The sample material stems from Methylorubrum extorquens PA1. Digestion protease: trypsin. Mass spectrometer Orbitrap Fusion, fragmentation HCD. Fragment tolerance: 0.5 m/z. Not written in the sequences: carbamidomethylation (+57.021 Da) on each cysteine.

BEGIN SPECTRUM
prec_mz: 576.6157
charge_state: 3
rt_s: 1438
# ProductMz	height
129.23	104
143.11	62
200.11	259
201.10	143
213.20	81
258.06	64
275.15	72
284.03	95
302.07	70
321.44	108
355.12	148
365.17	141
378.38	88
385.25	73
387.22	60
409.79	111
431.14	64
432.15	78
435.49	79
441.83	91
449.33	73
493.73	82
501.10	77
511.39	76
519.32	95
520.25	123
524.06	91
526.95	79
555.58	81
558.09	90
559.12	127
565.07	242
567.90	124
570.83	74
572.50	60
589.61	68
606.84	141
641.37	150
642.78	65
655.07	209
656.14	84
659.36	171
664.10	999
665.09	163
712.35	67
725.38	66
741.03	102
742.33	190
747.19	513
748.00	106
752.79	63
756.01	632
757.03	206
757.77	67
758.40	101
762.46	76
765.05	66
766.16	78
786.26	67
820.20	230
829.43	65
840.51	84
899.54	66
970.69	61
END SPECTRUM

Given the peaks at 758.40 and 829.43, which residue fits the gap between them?
That is a gap of 71.03, so it matches alanine (A) (residue mass 71.04).

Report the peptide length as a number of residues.
16 amino acid residues.

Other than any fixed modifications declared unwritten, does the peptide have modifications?
No modification to report.

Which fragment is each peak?
899.54 [y8], 501.10 [b4], 659.36 [b6], 758.40 [b7], 829.43 [b8], 558.09 [b10(2+)], 664.10 [b12(2+)], 712.35 [b13(2+)], 756.01 [b14(2+)], 820.20 [b15(2+)], 200.11 [y2-H2O], 385.25 [y4-NH3], 641.37 [b6-H2O], 747.19 [b14-H2O(2+)]

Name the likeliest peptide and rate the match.
DRQTASVAERPDPSQA, probability 0.99

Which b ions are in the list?
b4, b6, b7, b8, b10, b12, b13, b14 and b15.

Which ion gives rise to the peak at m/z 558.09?
At m/z 558.09 the ion is b10(2+), which denotes the first 10 residues (DRQTASVAER), charge 2+.

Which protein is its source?
N5-carboxyaminoimidazole ribonucleotide mutase (purE, A0A2N9AT94), residues 155 to 170.

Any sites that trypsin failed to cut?
The enzyme failed to cut after R2, giving a count of 1.